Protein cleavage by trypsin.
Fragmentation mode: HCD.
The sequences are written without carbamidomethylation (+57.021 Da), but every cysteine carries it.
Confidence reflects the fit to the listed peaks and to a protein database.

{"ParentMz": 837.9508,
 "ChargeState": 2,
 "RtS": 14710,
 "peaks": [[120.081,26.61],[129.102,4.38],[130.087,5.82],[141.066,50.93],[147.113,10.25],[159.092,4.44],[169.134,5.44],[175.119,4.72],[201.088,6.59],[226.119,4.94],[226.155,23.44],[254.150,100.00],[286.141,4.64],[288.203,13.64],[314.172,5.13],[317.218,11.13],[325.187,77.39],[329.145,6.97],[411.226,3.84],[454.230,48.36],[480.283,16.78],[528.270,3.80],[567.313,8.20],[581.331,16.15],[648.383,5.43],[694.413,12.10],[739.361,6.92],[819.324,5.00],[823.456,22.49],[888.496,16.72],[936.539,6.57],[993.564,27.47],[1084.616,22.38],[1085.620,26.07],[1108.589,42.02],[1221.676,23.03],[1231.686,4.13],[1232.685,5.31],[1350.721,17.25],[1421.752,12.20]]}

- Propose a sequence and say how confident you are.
  (carb)-PLAEIDGIELTYGIK (high, 99%)

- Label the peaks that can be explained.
  254.150 is b2, 325.187 is b3, 141.066 is b1, 454.230 is b4, 1108.589 is y10, 993.564 is y9, 226.155 is a2, 1221.676 is y11, 823.456 is y7, 1350.721 is y12, 480.283 is y4, 581.331 is y5, 1421.752 is y13, 694.413 is y6, 317.218 is y3, 147.113 is y1, 567.313 is b5, 739.361 is b7, 201.088 is int. AE, 936.539 is y8, 130.087 is y1-NH3, 314.172 is int. LAE, 286.141 is int. IDG, 129.102 is y1-H2O
Likely interfering peptide: AQGQDGDFVSCIFPVPQLFDLR [z=3] - 175.119 is y1, 288.203 is y2, 819.324 is b8, 888.496 is y7, 1084.616 is y9, 1231.686 is y10